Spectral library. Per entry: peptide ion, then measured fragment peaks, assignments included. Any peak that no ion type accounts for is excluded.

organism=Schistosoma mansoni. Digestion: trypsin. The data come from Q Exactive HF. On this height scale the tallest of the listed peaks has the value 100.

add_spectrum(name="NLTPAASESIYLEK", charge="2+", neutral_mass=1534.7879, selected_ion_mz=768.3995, peakList=[(129.10, 4, "y1-H2O"), (136.08, 5, "immonium Y"), (141.10, 8, "PA-CO internal"), (147.11, 4, "y1"), (169.10, 9, "PA internal"), (200.14, 29, "a2"), (211.11, 20, "b2-NH3"), (228.13, 39, "b2"), (240.13, 9, "PAA internal"), (258.14, 3, "y2-H2O"), (270.14, 9, "TPA internal"), (311.17, 3, "b3-H2O"), (312.15, 7, "b3-NH3"), (329.18, 17, "b3"), (389.24, 3, "y3"), (543.24, 7, "PAASES internal"), (552.30, 18, "y4"), (638.31, 10, "b7-NH3"), (752.42, 9, "y6"), (968.49, 13, "y8"), (1039.53, 24, "y9"), (1110.57, 17, "y10"), (1207.62, 100, "y11")])
Confidence: very strong

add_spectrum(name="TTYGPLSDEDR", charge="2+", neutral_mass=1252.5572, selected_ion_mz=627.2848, peakList=[(127.09, 3, "GP-CO internal"), (136.08, 51, "immonium Y"), (155.08, 4, "GP internal"), (175.11, 18, "a2"), (175.12, 20, "y1"), (183.15, 10, "PL-CO internal"), (185.09, 8, "b2-H2O"), (203.10, 15, "b2"), (211.14, 4, "PL internal"), (221.09, 2, "YG internal"), (237.12, 5, "TY-CO internal"), (265.12, 2, "TY internal"), (290.15, 9, "y2"), (348.16, 4, "b3-H2O"), (419.19, 16, "y3"), (534.22, 9, "y4"), (621.25, 45, "y5"), (734.33, 17, "y6"), (831.38, 66, "y7"), (870.39, 2, "y8-H2O"), (888.40, 100, "y8"), (1033.46, 2, "y9-H2O"), (1051.47, 61, "y9")])
Confidence: very strong

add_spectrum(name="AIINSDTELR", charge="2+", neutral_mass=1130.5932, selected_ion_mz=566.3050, peakList=[(84.04, 5, "immonium E-H2O"), (86.10, 100, "immonium L/I"), (102.05, 4, "immonium E"), (157.13, 45, "a2"), (175.12, 18, "y1"), (185.13, 24, "b2"), (288.20, 12, "y2"), (518.29, 19, "y4"), (720.35, 31, "y6"), (817.37, 9, "y7-NH3"), (834.39, 78, "y7"), (947.47, 58, "y8")])
Confidence: very strong

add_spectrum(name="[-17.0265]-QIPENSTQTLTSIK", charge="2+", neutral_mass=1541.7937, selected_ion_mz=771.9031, peakList=[(129.10, 43, "y1-H2O"), (130.09, 17, "y1-NH3"), (147.11, 35, "y1"), (199.11, 54, "PE-CO internal"), (227.10, 73, "PE internal"), (260.20, 9, "y2"), (341.14, 68, "PEN internal"), (347.23, 14, "y3"), (428.18, 13, "PENS internal"), (448.27, 43, "y4"), (561.36, 11, "y5"), (659.85, 30, "y12 2+"), (662.41, 32, "y6"), (790.46, 24, "y7"), (891.51, 69, "y8"), (978.55, 75, "y9"), (1074.57, 14, "y10-H2O"), (1075.56, 18, "y10-NH3"), (1092.59, 100, "y10"), (1221.63, 90, "y11")])
Confidence: very strong